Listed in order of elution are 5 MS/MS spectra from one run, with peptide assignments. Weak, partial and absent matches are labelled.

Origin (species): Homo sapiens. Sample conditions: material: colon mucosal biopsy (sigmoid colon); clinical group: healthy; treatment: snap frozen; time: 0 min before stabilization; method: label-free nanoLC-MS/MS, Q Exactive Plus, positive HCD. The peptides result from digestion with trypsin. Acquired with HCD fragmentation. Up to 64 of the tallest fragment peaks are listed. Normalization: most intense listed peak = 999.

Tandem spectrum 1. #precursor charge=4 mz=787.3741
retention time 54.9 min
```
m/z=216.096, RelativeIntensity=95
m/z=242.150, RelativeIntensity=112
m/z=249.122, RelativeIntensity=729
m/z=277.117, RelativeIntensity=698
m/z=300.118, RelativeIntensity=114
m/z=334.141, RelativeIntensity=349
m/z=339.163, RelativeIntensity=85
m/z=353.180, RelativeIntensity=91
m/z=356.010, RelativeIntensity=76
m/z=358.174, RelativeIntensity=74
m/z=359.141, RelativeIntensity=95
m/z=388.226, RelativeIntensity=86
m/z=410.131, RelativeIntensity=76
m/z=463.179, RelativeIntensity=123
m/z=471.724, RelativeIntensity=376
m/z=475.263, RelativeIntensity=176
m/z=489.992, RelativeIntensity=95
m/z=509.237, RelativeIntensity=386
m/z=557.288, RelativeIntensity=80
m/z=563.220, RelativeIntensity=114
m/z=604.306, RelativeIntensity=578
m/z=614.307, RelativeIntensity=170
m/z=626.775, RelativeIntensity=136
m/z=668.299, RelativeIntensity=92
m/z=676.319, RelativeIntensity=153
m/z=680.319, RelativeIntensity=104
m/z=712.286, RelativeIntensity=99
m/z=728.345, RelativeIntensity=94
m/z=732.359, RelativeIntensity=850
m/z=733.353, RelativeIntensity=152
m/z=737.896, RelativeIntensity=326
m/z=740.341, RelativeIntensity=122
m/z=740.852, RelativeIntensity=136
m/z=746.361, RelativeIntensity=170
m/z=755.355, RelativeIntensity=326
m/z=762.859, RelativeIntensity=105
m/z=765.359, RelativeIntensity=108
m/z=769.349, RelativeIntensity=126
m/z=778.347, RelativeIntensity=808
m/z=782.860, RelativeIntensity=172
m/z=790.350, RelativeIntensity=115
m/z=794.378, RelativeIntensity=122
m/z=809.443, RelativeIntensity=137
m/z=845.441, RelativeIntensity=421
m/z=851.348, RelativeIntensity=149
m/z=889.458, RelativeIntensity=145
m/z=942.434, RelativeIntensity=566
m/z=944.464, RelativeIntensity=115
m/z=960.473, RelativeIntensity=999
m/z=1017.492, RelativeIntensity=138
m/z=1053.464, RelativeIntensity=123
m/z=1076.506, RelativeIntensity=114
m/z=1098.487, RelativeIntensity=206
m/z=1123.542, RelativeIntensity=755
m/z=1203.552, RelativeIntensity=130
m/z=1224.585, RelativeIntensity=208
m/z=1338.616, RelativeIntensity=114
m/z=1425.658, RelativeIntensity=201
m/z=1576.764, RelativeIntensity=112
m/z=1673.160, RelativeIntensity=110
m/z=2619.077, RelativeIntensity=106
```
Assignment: FEGEPATHTQPGVQLQSNTYDLQESNVR as its M+1 isotope - 70%; alternatively FEGEPATHTQPGVQLQ[+0.9840]SNTYDLQESNVR - 20%
Organism: Homo sapiens
What each peak is (top candidate): {"y8": 960.473, "y6": 732.359, "y9": 1123.542, "a2": 249.122, "b2": 277.117, "y5": 604.306, "y7": 845.441, "b3": 334.141, "y10": 1224.585, "b10": 1098.487, "y12": 1425.658, "y4": 475.263, "p-NH3^4+": 782.860, "b13^2+": 676.319, "b12^2+": 626.775, "b4": 463.179, "b14^2+": 740.341, "y11": 1338.616, "internal QL": 242.150, "internal QS": 216.096, "y3": 388.226, "y6-NH3^2+": 358.174}

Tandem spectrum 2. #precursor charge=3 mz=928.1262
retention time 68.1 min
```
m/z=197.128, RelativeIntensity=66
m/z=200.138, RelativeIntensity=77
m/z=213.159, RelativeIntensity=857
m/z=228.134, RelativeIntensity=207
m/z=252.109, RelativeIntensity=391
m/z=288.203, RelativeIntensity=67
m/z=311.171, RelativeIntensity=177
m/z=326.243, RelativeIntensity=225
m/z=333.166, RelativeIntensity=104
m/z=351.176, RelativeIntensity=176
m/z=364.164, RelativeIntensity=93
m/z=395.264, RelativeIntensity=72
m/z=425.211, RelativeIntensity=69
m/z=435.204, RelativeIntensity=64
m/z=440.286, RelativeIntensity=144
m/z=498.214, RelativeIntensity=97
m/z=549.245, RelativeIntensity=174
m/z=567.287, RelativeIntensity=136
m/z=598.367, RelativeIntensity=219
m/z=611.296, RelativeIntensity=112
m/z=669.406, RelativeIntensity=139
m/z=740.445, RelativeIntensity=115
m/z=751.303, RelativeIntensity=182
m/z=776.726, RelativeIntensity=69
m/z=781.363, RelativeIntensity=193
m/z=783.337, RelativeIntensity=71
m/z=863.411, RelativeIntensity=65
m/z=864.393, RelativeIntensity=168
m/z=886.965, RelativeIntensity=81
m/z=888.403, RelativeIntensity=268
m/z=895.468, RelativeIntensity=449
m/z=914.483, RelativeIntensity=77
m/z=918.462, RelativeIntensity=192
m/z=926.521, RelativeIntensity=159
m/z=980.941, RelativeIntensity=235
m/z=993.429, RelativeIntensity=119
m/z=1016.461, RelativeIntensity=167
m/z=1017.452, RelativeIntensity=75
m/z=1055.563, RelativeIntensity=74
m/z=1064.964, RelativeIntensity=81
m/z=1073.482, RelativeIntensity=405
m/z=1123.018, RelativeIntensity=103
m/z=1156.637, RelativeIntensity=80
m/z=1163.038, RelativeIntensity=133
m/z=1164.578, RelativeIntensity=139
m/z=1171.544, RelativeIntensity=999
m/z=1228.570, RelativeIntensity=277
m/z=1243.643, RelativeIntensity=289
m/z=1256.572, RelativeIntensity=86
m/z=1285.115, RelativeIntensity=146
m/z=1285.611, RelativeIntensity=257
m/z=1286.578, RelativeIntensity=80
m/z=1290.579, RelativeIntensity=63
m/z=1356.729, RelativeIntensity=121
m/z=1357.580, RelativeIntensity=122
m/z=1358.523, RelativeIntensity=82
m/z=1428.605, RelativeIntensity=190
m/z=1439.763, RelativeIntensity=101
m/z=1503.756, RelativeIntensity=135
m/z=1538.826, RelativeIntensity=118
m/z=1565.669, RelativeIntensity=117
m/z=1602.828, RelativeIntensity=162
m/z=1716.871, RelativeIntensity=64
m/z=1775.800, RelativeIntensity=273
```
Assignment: VILNPVNAGQPLHASNYELSDNAGC[+57.0215]K as its M+1 isotope - 90%
Modifications: carbamidomethylation on C25 | Matched intensity: 60% | Organism: Homo sapiens
What each peak is: {"y22^2+": 1171.544, "b2": 213.159, "y20^2+": 1073.482, "y23^2+": 1228.570, "y16": 1775.800, "y16^2+": 888.403, "y24^2+ M+1": 1285.611, "y18^2+": 980.941, "b3": 326.243, "internal LN": 228.134, "y13": 1428.605, "y7": 751.303, "internal NPV": 311.171, "y5": 549.245, "y8": 864.393, "y19^2+": 1016.461, "y24^2+": 1285.115, "b4": 440.286, "internal PVNAGQ": 567.287, "y22-NH3^2+": 1163.038, "y12": 1357.580, "y9": 993.429, "y14": 1565.669, "y21^2+": 1123.018, "y3": 364.164, "y20-NH3^2+": 1064.964, "internal LN-CO": 200.138, "y14^2+": 783.337, "internal NPVN": 425.211, "internal PV": 197.128, "y4": 435.204}
Looks chimeric with: HNVM[+15.9949]ISTEWAAPNVLR, charge 2, m/z 927.47; its peaks: b2 252.109, y2 288.203, b3 351.176, b4 498.214, y5 598.367, b5 611.296, y6 669.406, y7 740.445, y8 926.521, y9 1055.563, y11 1243.643, b11 1256.572, y12 1356.729, y13 1503.756, y14 1602.828, y15 1716.871

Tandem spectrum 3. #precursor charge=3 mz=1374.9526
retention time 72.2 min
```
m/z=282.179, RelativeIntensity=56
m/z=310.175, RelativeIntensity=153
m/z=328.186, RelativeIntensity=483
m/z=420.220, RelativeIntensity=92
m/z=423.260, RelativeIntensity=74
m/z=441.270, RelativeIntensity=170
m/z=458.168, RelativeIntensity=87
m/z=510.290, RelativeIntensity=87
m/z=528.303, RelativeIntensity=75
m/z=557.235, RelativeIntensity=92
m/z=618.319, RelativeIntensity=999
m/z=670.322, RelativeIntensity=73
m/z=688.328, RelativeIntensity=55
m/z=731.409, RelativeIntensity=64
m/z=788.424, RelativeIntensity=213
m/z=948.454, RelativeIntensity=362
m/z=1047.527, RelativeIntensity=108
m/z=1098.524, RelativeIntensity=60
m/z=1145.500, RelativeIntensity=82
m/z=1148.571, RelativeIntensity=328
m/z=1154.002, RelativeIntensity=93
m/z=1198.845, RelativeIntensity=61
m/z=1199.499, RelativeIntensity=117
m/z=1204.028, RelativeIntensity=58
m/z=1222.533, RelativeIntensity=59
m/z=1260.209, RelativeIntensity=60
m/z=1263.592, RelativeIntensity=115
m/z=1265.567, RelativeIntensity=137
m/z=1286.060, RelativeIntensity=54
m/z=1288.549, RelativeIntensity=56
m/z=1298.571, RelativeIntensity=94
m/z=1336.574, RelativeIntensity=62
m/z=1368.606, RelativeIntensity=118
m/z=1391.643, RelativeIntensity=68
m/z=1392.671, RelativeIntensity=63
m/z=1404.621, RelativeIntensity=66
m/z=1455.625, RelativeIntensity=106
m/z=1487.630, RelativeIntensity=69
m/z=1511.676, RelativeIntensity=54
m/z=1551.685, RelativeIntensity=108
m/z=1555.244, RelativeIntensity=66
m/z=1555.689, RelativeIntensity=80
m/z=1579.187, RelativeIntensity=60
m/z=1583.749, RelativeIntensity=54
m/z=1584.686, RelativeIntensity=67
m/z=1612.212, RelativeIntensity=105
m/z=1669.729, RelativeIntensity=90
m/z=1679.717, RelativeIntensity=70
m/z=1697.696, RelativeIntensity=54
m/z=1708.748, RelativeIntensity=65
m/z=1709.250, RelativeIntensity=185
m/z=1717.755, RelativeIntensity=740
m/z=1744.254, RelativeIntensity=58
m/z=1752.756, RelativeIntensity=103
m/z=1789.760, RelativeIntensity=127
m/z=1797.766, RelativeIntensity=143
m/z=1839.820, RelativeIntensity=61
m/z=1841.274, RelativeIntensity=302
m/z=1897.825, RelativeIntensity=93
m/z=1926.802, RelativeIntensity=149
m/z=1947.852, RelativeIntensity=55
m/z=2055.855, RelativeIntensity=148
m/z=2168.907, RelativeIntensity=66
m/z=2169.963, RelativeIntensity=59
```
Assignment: EVVLSC[+57.0215]PNGGSLTHTYTHIESC[+57.0215]QC[+57.0215]QDTVC[+57.0215]GLPTGTSR as its M+1 isotope - 90%
Modifications: carbamidomethylation on C6, carbamidomethylation on C22, carbamidomethylation on C24 and carbamidomethylation on C29 | Matched intensity: 78% | Organism: Homo sapiens
What each peak is: {"y6": 618.319, "y31^2+": 1717.755, "b3": 328.186, "y9": 948.454, "y11": 1148.571, "y33^2+": 1841.274, "y8": 788.424, "y31-NH3^2+": 1709.250, "b4": 441.270, "b3-H2O": 310.175, "y17": 1926.802, "y18": 2055.855, "y32^2+": 1797.766, "p-H2O^3+": 1368.606, "y12": 1263.592, "y10": 1047.527, "y14": 1551.685, "y29^2+": 1612.212, "b31^2+": 1752.756, "y35^3+": 1298.571, "y34^2+": 1897.825, "y4": 420.220, "b5-H2O": 510.290, "b5": 528.303, "b4-H2O": 423.260, "b6-H2O": 670.322, "y15": 1679.717, "b26^2+": 1487.630, "y13": 1391.643, "y19": 2168.907, "y24^2+": 1404.621, "y31-H2O^2+": 1708.748, "y7": 731.409, "b20^2+": 1098.524, "b28-NH3^2+": 1579.187, "b31-NH3^2+": 1744.254, "y21^2+": 1204.028, "b6": 688.328, "y26^2+": 1511.676, "b23^2+": 1286.060}

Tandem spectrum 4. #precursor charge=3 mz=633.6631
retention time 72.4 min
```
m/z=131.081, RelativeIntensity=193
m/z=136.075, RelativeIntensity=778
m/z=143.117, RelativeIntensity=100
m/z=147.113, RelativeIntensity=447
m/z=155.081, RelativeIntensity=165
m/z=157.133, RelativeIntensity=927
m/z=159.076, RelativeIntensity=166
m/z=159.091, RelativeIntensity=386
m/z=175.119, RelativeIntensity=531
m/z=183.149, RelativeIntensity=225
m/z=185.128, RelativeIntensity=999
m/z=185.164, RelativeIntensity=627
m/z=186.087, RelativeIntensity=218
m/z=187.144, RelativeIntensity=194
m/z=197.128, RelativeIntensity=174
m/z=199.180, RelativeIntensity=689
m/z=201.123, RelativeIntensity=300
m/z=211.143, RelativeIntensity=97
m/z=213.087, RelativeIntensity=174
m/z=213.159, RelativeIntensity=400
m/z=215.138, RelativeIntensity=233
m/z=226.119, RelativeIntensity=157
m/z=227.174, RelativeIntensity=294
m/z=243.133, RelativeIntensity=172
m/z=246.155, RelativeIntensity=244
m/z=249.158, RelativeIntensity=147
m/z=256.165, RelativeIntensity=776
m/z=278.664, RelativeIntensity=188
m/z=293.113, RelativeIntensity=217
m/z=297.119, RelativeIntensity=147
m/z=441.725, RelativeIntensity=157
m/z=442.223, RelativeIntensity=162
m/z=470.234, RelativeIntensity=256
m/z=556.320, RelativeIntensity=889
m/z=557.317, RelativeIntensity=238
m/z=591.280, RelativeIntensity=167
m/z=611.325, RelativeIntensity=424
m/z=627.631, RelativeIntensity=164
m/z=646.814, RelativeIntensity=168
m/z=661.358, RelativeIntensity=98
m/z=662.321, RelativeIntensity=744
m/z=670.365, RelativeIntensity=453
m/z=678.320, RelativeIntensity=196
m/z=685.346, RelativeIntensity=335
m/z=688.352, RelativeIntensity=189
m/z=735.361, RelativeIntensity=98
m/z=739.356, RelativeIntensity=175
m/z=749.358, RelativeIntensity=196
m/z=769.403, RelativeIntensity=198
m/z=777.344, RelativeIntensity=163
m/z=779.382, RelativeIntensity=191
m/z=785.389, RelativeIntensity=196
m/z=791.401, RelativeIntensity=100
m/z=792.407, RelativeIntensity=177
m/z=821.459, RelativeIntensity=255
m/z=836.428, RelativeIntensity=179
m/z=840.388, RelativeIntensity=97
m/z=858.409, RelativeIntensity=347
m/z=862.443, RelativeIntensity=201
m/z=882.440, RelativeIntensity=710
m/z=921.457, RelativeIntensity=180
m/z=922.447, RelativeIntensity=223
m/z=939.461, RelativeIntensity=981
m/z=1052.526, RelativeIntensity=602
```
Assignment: ALAIYEGQLGPDNPNVAR as its M+1 isotope - 90%
Modifications: none | Matched intensity: 46% | Organism: Homo sapiens
What each peak is: {"b2": 185.128, "y9": 939.461, "a2": 157.133, "y5": 556.320, "immonium Y": 136.075, "b3": 256.165, "y8": 882.440, "y1": 175.119, "y6": 670.365, "y9^2+": 470.234, "y2": 246.155, "internal GQ": 186.087, "internal YE": 293.113, "y7": 785.389, "y5^2+": 278.664, "y9-H2O": 921.457, "internal PD": 213.087, "internal GP": 155.081, "y8^2+ M+1": 442.223, "y8^2+": 441.725, "b6": 661.358}

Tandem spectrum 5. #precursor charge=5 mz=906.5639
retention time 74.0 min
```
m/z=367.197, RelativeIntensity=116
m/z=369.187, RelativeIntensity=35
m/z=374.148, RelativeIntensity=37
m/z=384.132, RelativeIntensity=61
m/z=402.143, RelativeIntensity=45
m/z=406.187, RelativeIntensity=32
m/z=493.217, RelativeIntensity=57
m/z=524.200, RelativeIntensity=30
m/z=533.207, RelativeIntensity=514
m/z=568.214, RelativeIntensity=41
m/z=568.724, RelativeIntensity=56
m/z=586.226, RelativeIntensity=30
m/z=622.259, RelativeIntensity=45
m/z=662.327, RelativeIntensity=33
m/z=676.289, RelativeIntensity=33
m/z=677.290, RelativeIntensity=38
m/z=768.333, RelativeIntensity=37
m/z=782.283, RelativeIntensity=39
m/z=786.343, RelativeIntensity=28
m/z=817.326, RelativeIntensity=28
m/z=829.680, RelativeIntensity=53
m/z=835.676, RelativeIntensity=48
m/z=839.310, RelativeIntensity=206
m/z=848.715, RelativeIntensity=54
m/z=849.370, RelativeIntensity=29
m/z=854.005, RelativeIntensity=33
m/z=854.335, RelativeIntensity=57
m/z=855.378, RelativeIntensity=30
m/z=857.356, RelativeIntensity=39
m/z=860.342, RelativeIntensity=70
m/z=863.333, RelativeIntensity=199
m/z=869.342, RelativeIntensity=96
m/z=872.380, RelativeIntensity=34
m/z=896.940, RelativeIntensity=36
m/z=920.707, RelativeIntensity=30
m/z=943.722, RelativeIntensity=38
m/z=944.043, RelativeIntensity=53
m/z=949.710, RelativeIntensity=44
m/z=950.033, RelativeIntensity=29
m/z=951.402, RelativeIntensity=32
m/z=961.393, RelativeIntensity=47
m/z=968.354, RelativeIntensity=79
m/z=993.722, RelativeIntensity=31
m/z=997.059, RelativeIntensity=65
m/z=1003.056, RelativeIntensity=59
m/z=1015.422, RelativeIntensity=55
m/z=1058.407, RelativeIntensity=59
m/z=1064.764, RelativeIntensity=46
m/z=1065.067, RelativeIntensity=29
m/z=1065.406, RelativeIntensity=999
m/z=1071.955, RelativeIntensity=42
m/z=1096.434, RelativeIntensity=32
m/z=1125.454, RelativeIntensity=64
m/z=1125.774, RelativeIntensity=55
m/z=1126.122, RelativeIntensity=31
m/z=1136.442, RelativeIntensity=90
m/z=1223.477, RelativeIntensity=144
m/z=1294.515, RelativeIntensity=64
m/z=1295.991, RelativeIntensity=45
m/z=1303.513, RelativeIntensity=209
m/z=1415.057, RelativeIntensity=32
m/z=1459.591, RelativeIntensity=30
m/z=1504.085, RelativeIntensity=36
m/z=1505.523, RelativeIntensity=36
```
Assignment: [+42.0106]-PDFC[+57.0215]PFQC[+57.0215]PAHSHYELC[+57.0215]GDSC[+57.0215]PGSC[+57.0215]PSLSAPEGC[+57.0215]ESAC[+57.0215]R - 90%
Modifications: acetylation on the N-terminus, carbamidomethylation on C4, carbamidomethylation on C8, carbamidomethylation on C17, carbamidomethylation on C21, carbamidomethylation on C25, carbamidomethylation on C34 and carbamidomethylation on C38 | Matched intensity: 50% | Organism: Homo sapiens
What each peak is: {"y9": 1065.406, "y9^2+": 533.207, "y7": 839.310, "y11": 1223.477, "y10": 1136.442, "y8": 968.354, "y4": 493.217, "y10^2+": 568.724, "y18^2+": 961.393, "y5": 622.259, "internal SC[+57.0215]PG": 402.143, "y6": 782.283, "y3": 406.187, "internal PGSC[+57.0215]PS": 586.226, "y9-H2O^2+": 524.200, "b27^3+": 1065.067}